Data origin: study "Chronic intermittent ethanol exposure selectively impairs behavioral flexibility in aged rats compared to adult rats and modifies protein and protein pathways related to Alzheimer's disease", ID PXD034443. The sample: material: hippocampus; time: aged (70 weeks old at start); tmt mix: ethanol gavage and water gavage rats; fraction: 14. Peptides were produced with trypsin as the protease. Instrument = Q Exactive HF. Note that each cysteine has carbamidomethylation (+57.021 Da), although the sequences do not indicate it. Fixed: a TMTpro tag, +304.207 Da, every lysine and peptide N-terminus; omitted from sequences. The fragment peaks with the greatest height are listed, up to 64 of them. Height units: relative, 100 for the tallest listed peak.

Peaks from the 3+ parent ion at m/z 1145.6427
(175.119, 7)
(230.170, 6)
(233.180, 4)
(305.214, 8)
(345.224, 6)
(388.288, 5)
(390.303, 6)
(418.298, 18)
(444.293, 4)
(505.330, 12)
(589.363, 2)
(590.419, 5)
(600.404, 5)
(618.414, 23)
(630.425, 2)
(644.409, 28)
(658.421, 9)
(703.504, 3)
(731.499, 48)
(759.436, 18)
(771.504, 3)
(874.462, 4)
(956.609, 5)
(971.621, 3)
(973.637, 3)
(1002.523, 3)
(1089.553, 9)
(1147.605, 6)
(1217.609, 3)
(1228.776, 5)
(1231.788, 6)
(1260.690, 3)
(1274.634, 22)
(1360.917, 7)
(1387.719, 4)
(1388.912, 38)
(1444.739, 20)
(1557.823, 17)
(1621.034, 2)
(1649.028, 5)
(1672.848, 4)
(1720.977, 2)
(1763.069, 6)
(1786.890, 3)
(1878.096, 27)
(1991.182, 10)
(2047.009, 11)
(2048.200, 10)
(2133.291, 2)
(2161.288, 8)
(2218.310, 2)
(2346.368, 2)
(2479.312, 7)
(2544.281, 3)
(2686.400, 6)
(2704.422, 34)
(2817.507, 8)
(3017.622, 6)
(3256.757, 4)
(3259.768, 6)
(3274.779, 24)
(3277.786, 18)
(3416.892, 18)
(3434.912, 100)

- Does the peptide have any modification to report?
  No modifications to list.

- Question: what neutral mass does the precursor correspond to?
  The calculation (m/z − 1.00728) × 3 returns 3433.906 Da.

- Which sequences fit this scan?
  ISILPQKPYNDIGIGQSQDDSIVGLR - 0.99

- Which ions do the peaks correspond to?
  y1 = 175.119; y3 = 345.224; y4 = 444.293; y6 = 644.409; y7 = 759.436; y8 = 874.462; y9 = 1002.523; y10 = 1089.553; y11 = 1217.609; y12 = 1274.634; y13 = 1387.719; y14 = 1444.739; y15 = 1557.823; y16 = 1672.848; y17 = 1786.890; y19 = 2047.009; y20 = 2479.312; y22 = 2704.422; y23 = 2817.507; y25 = 3017.622; b1 = 418.298; b2 = 505.330; b3 = 618.414; b4 = 731.499; b6 = 956.609; b7 = 1388.912; b9 = 1649.028; b10 = 1763.069; b11 = 1878.096; b12 = 1991.182; b13 = 2048.200; b14 = 2161.288; b15 = 2218.310; b16 = 2346.368; y22-H2O = 2686.400; b3-H2O = 600.404; a1 = 390.303; a3 = 590.419; a4 = 703.504; a7 = 1360.917; a9 = 1621.034; a14 = 2133.291; prec = 3434.912; int PQK = 658.421; int LPQK = 771.504; whole tag = 305.214

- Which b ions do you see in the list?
  b1, b2, b3, b4, b6, b7, b9, b10, b11, b12, b13, b14, b15 and b16.

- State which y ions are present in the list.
  y1, y3, y4, y6, y7, y8, y9, y10, y11, y12, y13, y14, y15, y16, y17, y19, y20, y22, y23 and y25.